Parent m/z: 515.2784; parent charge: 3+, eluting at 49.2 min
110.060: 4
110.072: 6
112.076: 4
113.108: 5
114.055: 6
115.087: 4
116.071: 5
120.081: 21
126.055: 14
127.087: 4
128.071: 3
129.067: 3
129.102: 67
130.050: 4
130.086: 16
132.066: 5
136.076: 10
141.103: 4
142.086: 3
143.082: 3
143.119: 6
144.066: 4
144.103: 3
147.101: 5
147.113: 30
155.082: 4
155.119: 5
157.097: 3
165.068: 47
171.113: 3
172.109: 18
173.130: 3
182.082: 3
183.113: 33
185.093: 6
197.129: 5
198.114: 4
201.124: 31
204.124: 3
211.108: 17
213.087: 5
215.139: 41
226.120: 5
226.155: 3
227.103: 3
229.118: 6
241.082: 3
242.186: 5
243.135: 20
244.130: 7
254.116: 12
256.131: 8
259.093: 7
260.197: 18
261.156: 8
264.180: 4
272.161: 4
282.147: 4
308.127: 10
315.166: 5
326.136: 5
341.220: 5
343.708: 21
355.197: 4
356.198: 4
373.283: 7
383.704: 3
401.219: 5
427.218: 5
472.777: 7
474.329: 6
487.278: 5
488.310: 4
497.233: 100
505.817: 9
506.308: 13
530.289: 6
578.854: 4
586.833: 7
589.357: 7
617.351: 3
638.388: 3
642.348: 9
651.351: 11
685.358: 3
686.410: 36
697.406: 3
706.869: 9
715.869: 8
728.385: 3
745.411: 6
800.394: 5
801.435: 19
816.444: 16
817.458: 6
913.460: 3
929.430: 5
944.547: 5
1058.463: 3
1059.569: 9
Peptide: LEELDKAQEDILK (confidence 99%)
Modifications: none; Chemical formula: C67H114N16O25; Explained intensity: 31%; Bond coverage: 12 of 12; Protein match: Band 4.1-like protein 2 (EPB41L2, O43491); Neutral mass: 1542.813 Da
Labelled peaks:
m/z 129.102: y1-H2O
m/z 215.139: a2
m/z 147.113: y1
m/z 243.135: b2
m/z 260.197: y2
m/z 130.086: y1-NH3
m/z 816.444: y7
m/z 651.351: y11++
m/z 1059.569: y9
m/z 642.348: y11-H2O++
m/z 706.869: y12-H2O++
m/z 715.869: y12++
m/z 472.777: y8++
m/z 373.283: y3
m/z 586.833: y10++
m/z 530.289: y9++
m/z 745.411: y6
m/z 315.166: int. DKA
m/z 242.186: y2-H2O
m/z 944.547: y8
m/z 488.310: y4
m/z 617.351: y5
m/z 728.385: b6

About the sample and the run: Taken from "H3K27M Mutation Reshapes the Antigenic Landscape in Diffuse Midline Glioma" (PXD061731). Sample organism: Homo sapiens. The study asks how the H3K27M histone mutation shapes HLA class I peptide presentation in paediatric diffuse midline glioma. Patient-derived H3K27M-mutant cell lines and isogenic lines with the mutant allele knocked out were profiled by immunopeptidomics, basal and after IFN-gamma stimulation. This subset holds the untreated BT245 parental and knockout samples, each as two acetonitrile fraction pools. Experimental condition: strain: BT245; material: cells; genotype: H3K27M knockout (mutant H3F3A allele disrupted); health: diffuse midline glioma, H3K27-altered; treatment: untreated; medium: tumour stem medium; extract: HLA class I immunoprecipitation (W6/32). Peptides analyzed as is, no protease digest. Mass spectrometer Orbitrap Exploris 480, fragmentation HCD.